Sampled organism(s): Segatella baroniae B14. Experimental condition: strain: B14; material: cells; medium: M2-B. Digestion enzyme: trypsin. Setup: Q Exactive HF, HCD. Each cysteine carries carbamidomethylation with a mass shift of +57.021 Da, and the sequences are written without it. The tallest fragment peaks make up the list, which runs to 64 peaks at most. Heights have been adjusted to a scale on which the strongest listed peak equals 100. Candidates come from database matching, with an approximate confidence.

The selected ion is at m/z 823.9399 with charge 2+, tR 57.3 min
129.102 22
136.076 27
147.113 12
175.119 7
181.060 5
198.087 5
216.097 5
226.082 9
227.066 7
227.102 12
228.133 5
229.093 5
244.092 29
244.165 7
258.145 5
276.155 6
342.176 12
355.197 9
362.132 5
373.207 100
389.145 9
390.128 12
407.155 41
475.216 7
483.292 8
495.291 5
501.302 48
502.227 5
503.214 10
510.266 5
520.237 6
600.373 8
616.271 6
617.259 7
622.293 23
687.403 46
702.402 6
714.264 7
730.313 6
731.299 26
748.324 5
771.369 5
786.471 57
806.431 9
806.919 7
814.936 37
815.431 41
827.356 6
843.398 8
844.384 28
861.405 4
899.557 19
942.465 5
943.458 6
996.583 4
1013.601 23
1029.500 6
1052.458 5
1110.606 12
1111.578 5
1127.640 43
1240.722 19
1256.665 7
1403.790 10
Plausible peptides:
1) QDYLNNIVSVKPEK, 99%
PTMs: none
Calculated monoisotopic mass: 1645.8675 Da
Mass error: -1.4 ppm
Matched intensity: 88%
Bond coverage: 12 of 13
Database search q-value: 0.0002
Protein: Putative RagB/SusD domain protein (PBR_0605, D8DZJ9)
Protein positions: 551-564
Taxon: Segatella baroniae
Precursor neutral mass: 1645.865 Da
Residues whose order the peaks leave open: Q1-D2
Assigned peaks:
* 129.102 = y1-H2O
* 136.076 = immonium Y
* 147.113 = y1
* 216.097 = a2
* 226.082 = b2-H2O
* 227.066 = b2-NH3
* 227.102 = int(PE)
* 228.133 = int(LN)
* 229.093 = int(NN)
* 244.092 = b2
* 258.145 = y2-H2O
* 276.155 = y2
* 342.176 = int(LNN)
* 355.197 = y3-H2O
* 373.207 = y3
* 389.145 = b3-H2O
* 390.128 = b3-NH3
* 407.155 = b3
* 483.292 = y4-H2O
* 501.302 = y4
* 502.227 = b4-H2O
* 503.214 = b4-NH3
* 520.237 = b4
* 600.373 = y5
* 616.271 = b5-H2O
* 617.259 = b5-NH3
* 687.403 = y6
* 702.402 = y12^2+
* 730.313 = b6-H2O
* 731.299 = b6-NH3
* 748.324 = b6
* 786.471 = y7
* 814.936 = parent-H2O^2+
* 815.431 = parent-NH3^2+
* 843.398 = b7-H2O
* 844.384 = b7-NH3
* 861.405 = b7
* 899.557 = y8
* 942.465 = b8-H2O
* 943.458 = b8-NH3
* 1013.601 = y9
* 1029.500 = b9-H2O
* 1110.606 = y10-NH3
* 1127.640 = y10
* 1240.722 = y11
* 1256.665 = b11-H2O
* 1403.790 = y12